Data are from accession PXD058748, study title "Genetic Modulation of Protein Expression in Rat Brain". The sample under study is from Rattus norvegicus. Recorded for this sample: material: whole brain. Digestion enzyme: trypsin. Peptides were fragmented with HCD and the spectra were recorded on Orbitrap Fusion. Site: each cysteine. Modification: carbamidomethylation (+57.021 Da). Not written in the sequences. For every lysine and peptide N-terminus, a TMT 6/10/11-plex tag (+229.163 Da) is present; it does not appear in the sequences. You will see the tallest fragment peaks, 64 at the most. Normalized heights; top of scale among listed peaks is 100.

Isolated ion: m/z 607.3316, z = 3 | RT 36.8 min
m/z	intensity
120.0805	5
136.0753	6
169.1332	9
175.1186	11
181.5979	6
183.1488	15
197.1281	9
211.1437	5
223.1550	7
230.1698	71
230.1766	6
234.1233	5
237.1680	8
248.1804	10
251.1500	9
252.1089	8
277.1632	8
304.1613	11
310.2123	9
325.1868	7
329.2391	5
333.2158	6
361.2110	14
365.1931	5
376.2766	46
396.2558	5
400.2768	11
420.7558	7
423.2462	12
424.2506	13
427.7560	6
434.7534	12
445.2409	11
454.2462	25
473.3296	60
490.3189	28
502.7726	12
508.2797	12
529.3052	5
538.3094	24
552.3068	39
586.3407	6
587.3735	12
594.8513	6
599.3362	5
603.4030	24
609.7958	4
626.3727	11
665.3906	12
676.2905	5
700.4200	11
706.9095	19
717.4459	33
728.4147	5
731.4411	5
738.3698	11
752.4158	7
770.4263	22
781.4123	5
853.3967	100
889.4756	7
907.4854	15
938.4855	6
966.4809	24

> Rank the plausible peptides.
#1 MFTEDLHNLNK [very strong, 99%]

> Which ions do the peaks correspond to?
{"y1": 376.2766, "y2": 490.3189, "y3": 603.4030, "y4": 717.4459, "y5(2+)": 427.7560, "b1": 361.2110, "b2": 508.2797, "b4": 738.3698, "b5": 853.3967, "b6": 966.4809, "y4-NH3": 700.4200, "a1": 333.2158, "a6": 938.4855, "int LHN": 365.1931, "Imm-F": 120.0805, "whole tag": 230.1698}

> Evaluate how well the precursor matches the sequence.
The m/z calculates to 607.3307, so the error is +1.4 ppm.

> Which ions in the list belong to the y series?
y1, y2, y3, y4 and y5.

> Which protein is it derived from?
Large ribosomal subunit protein mL51 (Mrpl51, A0ABK0LVP0), residues 154 to 164.

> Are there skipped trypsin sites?
Count: 0.